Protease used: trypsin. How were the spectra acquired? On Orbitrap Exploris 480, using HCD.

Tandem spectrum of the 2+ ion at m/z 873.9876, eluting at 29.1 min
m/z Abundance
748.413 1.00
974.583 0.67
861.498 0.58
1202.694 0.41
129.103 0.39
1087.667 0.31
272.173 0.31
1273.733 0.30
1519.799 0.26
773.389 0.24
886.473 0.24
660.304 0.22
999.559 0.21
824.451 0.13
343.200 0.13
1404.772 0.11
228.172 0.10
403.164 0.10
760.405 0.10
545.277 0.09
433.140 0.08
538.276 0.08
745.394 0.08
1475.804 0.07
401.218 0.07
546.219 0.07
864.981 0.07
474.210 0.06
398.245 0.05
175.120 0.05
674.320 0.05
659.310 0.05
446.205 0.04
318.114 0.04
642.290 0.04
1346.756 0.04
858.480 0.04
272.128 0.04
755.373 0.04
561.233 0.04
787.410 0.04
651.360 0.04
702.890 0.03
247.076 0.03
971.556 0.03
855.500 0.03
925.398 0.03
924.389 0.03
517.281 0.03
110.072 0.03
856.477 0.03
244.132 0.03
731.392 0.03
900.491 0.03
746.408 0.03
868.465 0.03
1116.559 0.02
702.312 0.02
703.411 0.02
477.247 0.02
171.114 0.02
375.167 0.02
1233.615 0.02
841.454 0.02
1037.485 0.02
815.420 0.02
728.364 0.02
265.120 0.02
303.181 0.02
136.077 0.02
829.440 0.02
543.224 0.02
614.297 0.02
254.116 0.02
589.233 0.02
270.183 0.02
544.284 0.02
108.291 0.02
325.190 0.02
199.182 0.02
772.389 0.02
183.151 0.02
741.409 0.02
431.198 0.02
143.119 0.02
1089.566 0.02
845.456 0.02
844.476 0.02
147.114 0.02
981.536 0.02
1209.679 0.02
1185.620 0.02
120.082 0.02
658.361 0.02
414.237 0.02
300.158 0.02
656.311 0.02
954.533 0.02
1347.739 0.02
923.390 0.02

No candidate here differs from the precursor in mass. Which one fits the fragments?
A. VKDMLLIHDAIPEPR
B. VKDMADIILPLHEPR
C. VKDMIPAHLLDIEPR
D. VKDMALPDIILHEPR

Candidate B. The b and y ions that match come to 13 for A, 25 for B, 14 for C and 19 for D.

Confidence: 0.99
Ions assigned: 110.072 -> immonium H, 175.120 -> y1, 228.172 -> b2, 244.132 -> internal KD, 247.076 -> internal DM, 272.173 -> y2, 300.158 -> internal ADI, 318.114 -> internal DMA, 325.190 -> b3-18, 343.200 -> b3, 401.218 -> y3, 431.198 -> internal MADI, 433.140 -> internal DMAD, 477.247 -> internal PLHE, 517.281 -> a5, 538.276 -> y4, 545.277 -> b5, 642.290 -> b6-18, 651.360 -> y5, 660.304 -> b6, 702.890 -> y12^2, 731.392 -> y6-17, 745.394 -> a7, 748.413 -> y6, 755.373 -> b7-18, 760.405 -> y13^2, 773.389 -> b7, 824.451 -> y14^2, 844.476 -> y7-17, 858.480 -> a8, 861.498 -> y7, 864.981 -> p-18^2, 868.465 -> b8-18, 886.473 -> b8, 974.583 -> y8, 999.559 -> b9, 1087.667 -> y9, 1202.694 -> y10, 1273.733 -> y11, 1346.756 -> b12, 1404.772 -> y12, 1475.804 -> b13, 1519.799 -> y13